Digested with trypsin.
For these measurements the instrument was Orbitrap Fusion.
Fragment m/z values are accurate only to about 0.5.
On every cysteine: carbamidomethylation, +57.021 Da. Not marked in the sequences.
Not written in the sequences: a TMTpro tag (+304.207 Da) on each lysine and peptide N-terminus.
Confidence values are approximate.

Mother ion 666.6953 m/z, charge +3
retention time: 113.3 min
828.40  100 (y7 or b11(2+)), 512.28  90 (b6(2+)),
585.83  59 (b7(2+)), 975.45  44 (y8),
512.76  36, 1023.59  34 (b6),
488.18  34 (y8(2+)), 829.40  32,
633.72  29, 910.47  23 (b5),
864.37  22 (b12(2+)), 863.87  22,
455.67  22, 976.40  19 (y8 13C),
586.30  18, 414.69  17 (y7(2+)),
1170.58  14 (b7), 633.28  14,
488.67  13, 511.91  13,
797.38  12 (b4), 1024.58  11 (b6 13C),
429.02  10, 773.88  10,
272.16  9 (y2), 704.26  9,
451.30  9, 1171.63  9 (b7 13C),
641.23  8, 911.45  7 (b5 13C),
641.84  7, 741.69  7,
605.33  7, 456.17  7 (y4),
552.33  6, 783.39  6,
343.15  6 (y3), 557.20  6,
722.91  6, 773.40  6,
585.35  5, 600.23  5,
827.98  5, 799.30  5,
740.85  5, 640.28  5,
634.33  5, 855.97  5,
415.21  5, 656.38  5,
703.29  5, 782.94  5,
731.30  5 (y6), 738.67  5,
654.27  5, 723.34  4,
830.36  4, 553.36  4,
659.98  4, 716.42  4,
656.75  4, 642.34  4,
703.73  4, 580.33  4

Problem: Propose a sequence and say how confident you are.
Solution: TYIDLIFPDCLAPR
Reliability: 0.99
Not ruled out: none found